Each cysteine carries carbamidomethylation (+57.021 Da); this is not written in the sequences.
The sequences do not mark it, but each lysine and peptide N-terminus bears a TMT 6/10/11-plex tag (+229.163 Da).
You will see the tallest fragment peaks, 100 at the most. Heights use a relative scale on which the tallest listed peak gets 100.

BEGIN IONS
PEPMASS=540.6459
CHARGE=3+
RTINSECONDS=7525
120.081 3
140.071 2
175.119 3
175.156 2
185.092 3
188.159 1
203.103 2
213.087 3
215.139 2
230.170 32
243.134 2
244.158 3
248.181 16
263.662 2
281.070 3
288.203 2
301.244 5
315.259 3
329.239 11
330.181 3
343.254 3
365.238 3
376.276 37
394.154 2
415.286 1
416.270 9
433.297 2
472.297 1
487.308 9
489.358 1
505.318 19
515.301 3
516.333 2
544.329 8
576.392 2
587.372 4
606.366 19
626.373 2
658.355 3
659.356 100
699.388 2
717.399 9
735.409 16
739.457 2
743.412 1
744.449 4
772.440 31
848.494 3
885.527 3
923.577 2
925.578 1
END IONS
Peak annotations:
b4: 659.356
y1: 376.276
tag ion: 230.170
b5: 772.440
y3: 606.366
y2: 505.318
y4: 735.409
b1: 329.239
b2: 416.270
y4-H2O: 717.399
y2-H2O: 487.308
b3: 544.329
a1: 301.244
a5: 744.449
y2-H2O^2+: 244.158
b6: 885.527
y5: 848.494
a3: 516.333
int. IE: 243.134
int. IE-CO: 215.139
Candidates: {"VSQDLIETEK": "99%"}
Molecular formula: C65[13C]8H124N14[15N]2O24; Calculated monoisotopic mass: 1618.9183 Da; Intensity explained: 80%; From protein: Isoform 4 of Inhibitor of nuclear factor kappa-B kinase-interacting protein (IKBIP, Q70UQ0-4); Protein positions: 286-295; Organism: Homo sapiens; Observed mass: 1618.916 Da; Order not shown by the fragments: none

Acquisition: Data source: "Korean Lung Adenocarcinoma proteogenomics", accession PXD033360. Sampled organism(s): Homo sapiens. Sample details: material: lung tissue; clinical group: never-smoker lung adenocarcinoma without EGFR or ALK alteration; extract: tryptic peptides, high-pH reversed-phase fraction, global proteome; fraction: 6. Digestion: trypsin. Instrument and fragmentation method: Q Exactive, HCD.